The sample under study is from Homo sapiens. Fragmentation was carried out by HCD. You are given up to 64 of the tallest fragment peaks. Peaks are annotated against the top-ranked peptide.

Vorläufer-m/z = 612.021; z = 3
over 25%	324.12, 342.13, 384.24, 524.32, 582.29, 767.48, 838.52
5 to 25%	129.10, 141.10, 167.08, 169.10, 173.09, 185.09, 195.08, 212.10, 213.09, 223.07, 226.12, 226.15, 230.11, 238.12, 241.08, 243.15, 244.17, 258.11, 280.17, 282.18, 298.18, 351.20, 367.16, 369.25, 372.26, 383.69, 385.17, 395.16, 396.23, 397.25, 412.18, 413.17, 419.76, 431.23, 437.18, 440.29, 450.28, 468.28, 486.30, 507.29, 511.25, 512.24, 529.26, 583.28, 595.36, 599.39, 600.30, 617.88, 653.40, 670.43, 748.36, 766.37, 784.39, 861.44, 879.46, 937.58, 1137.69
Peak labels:
y1-H2O	129.10
AP-CO internal	141.10
PS-H2O internal	167.08
AP internal	169.10
TA internal	173.09
PS internal	185.09
y2-H2O	226.15
a2	230.11
b2-NH3	241.08
NK internal	243.15
y2	244.17
b2	258.11
PSL-H2O internal	280.17
PAL internal	282.18
PSL internal	298.18
b3-NH3	342.13
y3	372.26
y7++	384.24
PALN internal	396.23
PSLV internal	397.25
b4-H2O	412.18
b4-NH3	413.17
y8++	419.76
PSLVA internal	468.28
y4	486.30
b5-H2O	511.25
b5-NH3	512.24
PALNK internal	524.32
b5	529.26
b6-H2O	582.29
y5	599.39
b6	600.30
y12++	617.88
y13++	653.40
y6	670.43
b8-H2O	766.37
y7	767.48
b8	784.39
y8	838.52
b9-H2O	879.46
y9	937.58
y11	1137.69
Matches:
1. QETAVAPSLVAPALNKPK (0.99)
Mods: none
Elemental formula: C82H140N22O25
Explained intensity: 76%
Bonds covered: 13 of 17
Organism: Homo sapiens
Measured neutral mass: 1833.041 Da